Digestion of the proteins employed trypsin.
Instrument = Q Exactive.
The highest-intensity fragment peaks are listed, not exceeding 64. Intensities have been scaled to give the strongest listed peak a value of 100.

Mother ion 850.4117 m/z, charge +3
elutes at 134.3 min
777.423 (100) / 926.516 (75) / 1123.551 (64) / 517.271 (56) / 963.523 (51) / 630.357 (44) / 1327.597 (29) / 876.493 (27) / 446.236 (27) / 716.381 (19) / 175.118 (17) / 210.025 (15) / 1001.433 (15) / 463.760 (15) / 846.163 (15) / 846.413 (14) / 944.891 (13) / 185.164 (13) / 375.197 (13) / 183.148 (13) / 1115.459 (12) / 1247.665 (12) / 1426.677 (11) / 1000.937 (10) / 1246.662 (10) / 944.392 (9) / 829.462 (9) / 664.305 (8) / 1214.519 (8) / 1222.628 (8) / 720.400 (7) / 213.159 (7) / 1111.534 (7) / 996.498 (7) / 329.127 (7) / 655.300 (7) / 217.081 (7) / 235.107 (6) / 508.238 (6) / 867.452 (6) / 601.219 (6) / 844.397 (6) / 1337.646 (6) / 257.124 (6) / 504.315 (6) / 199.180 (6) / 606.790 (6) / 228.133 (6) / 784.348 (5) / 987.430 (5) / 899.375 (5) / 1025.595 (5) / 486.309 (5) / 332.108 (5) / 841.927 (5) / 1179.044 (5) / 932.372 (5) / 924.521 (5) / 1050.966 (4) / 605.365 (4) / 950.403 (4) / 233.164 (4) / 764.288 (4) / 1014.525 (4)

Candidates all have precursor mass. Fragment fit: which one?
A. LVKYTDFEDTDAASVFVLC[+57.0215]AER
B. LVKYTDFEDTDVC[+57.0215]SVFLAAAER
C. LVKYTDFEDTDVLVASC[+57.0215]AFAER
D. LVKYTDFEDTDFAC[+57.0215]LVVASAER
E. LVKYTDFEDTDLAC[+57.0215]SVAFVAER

Choose B, LVKYTDFEDTDVC[+57.0215]SVFLAAAER.

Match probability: 0.99
Fragment annotation:
m/z 175.118: y(1)
m/z 375.197: y(3)
m/z 446.236: y(4)
m/z 517.271: y(5)
m/z 630.357: y(6)
m/z 777.423: y(7)
m/z 876.493: y(8)
m/z 963.523: y(9)
m/z 1123.551: y(10)
m/z 1222.628: y(11)
m/z 1337.646: y(12)
m/z 213.159: b(2)
m/z 504.315: b(4)
m/z 605.365: b(5)
m/z 720.400: b(6)
m/z 867.452: b(7)
m/z 996.498: b(8)
m/z 1111.534: b(9)
m/z 606.790: b(10)²⁺
m/z 1327.597: b(11)
m/z 664.305: b(11)²⁺
m/z 1426.677: b(12)
m/z 486.309: b(4)-H2O
m/z 655.300: b(11)-H2O²⁺
m/z 1179.044: b(21)-H2O²⁺
m/z 185.164: a(2)
m/z 844.397: parent-H2O³⁺
m/z 217.081: TD internal
m/z 332.108: DTD internal
m/z 508.238: KYTD internal